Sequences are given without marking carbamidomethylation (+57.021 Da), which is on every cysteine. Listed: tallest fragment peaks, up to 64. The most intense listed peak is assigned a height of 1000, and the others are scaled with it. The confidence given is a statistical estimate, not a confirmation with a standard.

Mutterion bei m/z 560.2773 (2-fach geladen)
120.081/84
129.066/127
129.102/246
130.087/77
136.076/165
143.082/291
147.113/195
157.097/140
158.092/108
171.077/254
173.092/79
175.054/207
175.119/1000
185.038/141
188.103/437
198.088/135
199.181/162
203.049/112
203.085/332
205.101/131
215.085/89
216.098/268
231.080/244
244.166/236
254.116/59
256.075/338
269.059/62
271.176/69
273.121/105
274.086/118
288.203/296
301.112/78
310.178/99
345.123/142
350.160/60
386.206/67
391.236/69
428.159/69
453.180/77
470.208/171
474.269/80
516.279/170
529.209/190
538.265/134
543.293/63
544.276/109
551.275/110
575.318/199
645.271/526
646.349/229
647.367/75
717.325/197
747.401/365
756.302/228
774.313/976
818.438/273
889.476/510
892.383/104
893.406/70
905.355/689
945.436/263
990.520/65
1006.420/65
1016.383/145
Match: M[Oxidation]T[Dehydrated]AATATALDR
Estimated confidence: 90%
Modified residues: oxidation on M1 and dehydration on T2 | Molecular formula: C45H78N14O17S | Theoretical neutral mass: 1118.5390 Da | Matched intensity: 31% | Bond coverage: 8 of 10 | Organism: Bombyx mori | Stretches of unproven order: M1-T2, L9-D10
Fragment matches: 158.092 y1-NH3, 175.119 y1, 203.085 a2, 231.080 b2, 273.121 y2-NH3, 386.206 y3-NH3, 474.269 y4, 551.275 parent-H2O++, 575.318 y5, 646.349 y6, 717.325 b8, 747.401 y7, 818.438 y8, 889.476 y9, 945.436 b10

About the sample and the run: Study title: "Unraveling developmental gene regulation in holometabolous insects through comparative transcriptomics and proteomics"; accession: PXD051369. The specimen is from Bombyx mori. The sample: material: whole animal; time: egg, freshly laid (white); stage: egg. Proteolysis was carried out with trypsin. The fragmentation method was HCD, and the measurements were made on Orbitrap Exploris 480.